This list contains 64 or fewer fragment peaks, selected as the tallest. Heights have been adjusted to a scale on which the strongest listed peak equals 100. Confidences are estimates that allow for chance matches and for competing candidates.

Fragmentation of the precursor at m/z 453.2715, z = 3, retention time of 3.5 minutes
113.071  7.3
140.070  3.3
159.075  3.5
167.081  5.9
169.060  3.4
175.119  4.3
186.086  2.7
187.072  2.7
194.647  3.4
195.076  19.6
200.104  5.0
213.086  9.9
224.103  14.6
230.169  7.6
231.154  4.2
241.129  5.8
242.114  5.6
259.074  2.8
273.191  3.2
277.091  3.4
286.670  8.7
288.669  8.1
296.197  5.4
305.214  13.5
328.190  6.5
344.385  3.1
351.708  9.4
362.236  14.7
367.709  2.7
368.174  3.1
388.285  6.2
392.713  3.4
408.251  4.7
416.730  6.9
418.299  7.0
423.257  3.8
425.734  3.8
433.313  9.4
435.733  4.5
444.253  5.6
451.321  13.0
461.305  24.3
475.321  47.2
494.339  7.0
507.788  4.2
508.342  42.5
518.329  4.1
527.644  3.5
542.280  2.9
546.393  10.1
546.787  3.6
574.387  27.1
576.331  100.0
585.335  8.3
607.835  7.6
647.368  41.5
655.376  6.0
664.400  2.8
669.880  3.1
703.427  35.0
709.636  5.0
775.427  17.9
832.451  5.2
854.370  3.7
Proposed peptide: [TMTpro]-LGVEM[Oxidation]GK[TMTpro] (99%)
Modified residues: a TMTpro tag on the N-terminus, oxidation on M5 and a TMTpro tag on K7; Formula: C47[13C]14H106N10[15N]4O17S; Error: -0.4 ppm; Explained intensity: 32%; Bonds covered: 6 of 6; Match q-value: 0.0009; Protein match: Phosphoribosyl pyrophosphate synthase-associated protein 2 (PRPSAP2, O60256); Location: 42-48; Organism: Homo sapiens; Neutral mass: 1356.793 Da; Residues whose order the peaks leave open: none
Marked peaks:
113.071  7.3 = unknown
140.070  3.3 = unknown
159.075  3.5 = unknown
167.081  5.9 = unknown
169.060  3.4 = unknown
175.119  4.3 = unknown
186.086  2.7 = unknown
187.072  2.7 = unknown
194.647  3.4 = unknown
195.076  19.6 = unknown
200.104  5.0 = unknown
213.086  9.9 = unknown
224.103  14.6 = unknown
230.169  7.6 = unknown
231.154  4.2 = unknown
241.129  5.8 = unknown
242.114  5.6 = unknown
259.074  2.8 = unknown
273.191  3.2 = unknown
277.091  3.4 = unknown
286.670  8.7 = unknown
288.669  8.1 = unknown
296.197  5.4 = unknown
305.214  13.5 = cleaved tag
328.190  6.5 = y3 2+
344.385  3.1 = unknown
351.708  9.4 = unknown
362.236  14.7 = unknown
367.709  2.7 = unknown
368.174  3.1 = unknown
388.285  6.2 = unknown
392.713  3.4 = y4 2+
408.251  4.7 = unknown
416.730  6.9 = unknown
418.299  7.0 = b1
423.257  3.8 = unknown
425.734  3.8 = unknown
433.313  9.4 = unknown
435.733  4.5 = unknown
444.253  5.6 = unknown
451.321  13.0 = y1
461.305  24.3 = unknown
475.321  47.2 = b2
494.339  7.0 = unknown
507.788  4.2 = unknown
508.342  42.5 = y2
518.329  4.1 = unknown
527.644  3.5 = unknown
542.280  2.9 = unknown
546.393  10.1 = a3
546.787  3.6 = unknown
574.387  27.1 = b3
576.331  100.0 = unknown
585.335  8.3 = unknown
607.835  7.6 = unknown
647.368  41.5 = unknown
655.376  6.0 = y3
664.400  2.8 = unknown
669.880  3.1 = unknown
703.427  35.0 = b4
709.636  5.0 = unknown
775.427  17.9 = unknown
832.451  5.2 = b5-H2O
854.370  3.7 = unknown

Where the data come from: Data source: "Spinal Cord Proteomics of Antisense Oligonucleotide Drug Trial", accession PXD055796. Species: Homo sapiens. Sample conditions: run type: fraction series; material: spinal cord tissue; extract: high-pH reversed-phase peptide fraction; fraction: 05. The proteins underwent trypsin digestion. Mass spectrometer Orbitrap Astral, fragmentation HCD.